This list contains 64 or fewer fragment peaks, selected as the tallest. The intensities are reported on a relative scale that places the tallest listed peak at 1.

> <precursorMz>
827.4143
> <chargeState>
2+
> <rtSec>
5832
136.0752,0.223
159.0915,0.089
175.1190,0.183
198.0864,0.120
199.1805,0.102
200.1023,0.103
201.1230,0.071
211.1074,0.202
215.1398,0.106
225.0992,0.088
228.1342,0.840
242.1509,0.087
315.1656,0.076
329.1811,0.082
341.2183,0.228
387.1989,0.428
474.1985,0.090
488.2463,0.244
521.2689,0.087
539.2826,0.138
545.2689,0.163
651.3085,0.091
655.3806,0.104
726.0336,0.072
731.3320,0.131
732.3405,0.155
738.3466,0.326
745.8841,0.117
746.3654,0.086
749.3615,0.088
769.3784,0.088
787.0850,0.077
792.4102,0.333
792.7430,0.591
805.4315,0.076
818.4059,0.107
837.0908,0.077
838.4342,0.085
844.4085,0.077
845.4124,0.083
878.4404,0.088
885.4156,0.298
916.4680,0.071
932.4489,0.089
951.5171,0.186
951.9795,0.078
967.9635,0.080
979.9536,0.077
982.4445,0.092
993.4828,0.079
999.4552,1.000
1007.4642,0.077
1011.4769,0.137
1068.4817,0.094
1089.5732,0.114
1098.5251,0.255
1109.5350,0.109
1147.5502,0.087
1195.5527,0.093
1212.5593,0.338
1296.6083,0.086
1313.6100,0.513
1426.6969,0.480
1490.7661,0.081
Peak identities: y1 +R = 175.12 | y3 +PD = 387.20 | y4 +T = 488.25 | y5 +Y = 651.31 | y6 +S = 738.35 | y7 +F = 885.42 | y8 +N = 999.46 | y9 +V = 1098.53 | y10 +N = 1212.56 | y11 +T = 1313.61 | y12 +L = 1426.70 | b2 +VQ = 228.13 | b3 +L = 341.22 | b6 +TNV = 655.38 | y10-NH3 = 1195.55 | b2-NH3 = 211.11 | b5-NH3 = 539.28 | parent-H2O^2+ = 818.41 | int LT = 215.14 | int QL = 242.15 | int TNV = 315.17 | int LTN = 329.18 | immonium Y = 136.08
Sequence: VQLTNVNFSYTPDR 0.99
Modified residues: none | Elemental formula: C73H112N20O24 | Calculated mass: 1652.8158 Da | Matched intensity: 58% | Precursor neutral mass: 1652.814 Da

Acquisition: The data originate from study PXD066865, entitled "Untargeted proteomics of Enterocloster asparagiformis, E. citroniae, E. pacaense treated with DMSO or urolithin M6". The sample: material: cell lysate; treatment: vehicle (DMSO); time: 4 h. Enzyme: trypsin. These spectra were measured on Orbitrap Fusion.